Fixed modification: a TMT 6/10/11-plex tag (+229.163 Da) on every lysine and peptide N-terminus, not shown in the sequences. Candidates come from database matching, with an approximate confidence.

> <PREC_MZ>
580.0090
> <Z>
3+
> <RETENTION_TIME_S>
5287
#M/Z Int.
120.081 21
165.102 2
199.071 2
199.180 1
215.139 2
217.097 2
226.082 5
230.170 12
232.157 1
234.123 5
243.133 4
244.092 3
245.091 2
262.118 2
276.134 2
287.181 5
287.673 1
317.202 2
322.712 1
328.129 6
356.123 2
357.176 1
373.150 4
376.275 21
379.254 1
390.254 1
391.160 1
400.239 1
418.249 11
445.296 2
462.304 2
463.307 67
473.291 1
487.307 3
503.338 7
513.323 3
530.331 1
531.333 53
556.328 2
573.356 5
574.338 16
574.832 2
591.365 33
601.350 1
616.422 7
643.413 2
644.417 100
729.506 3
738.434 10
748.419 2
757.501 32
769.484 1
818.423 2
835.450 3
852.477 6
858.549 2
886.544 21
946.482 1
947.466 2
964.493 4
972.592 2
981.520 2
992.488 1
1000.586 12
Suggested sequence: STLLIENFQSK, almost certain, 99%
Chemical formula: C73[13C]8H134N16[15N]2O23 | Matched intensity: 92% | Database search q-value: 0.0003 | Source protein: Titin (sls, Q9I7U4) | Position in protein: 6896-6906 | Order not shown by the fragments: none
Peak labels: b4 644.42; y2 463.31; b3 531.33; y3 591.37; b5 757.50; y1 376.28; immonium F 120.08; b6 886.54; p-NH3^3 574.34; whole tag 230.17; b7 1000.59; b2 418.25; y4 738.43; a3 503.34; a4 616.42; y5 852.48; int. EN-H2O 226.08; int. NF-CO 234.12; y3-H2O^2 287.18; y3-H2O 573.36; int. IE 243.13; y6-NH3 964.49; int. ENF-H2O 373.15; int. EN 244.09; y5-NH3 835.45; a5 729.51; b3-H2O 513.32; y6 981.52; b1 317.20; int. FQ 276.13; a6 858.55; a7 972.59; int. NF 262.12; y2-H2O 445.30; int. TL 215.14; int. IEN 357.18; y3-NH3^2 287.67; y2^2 232.16; int. ENF 391.16; a2 390.25; b2-H2O 400.24

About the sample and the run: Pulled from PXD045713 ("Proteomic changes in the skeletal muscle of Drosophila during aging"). Organism(s): Drosophila melanogaster. The sample: run type: fraction series; strain: w1118; material: thorax (skeletal muscle), male; mixed conditions: age 1 week and 8 weeks; fraction: 3. Peptides were produced with trypsin as the protease. Instrument used: Orbitrap Fusion. Fragmentation used: HCD.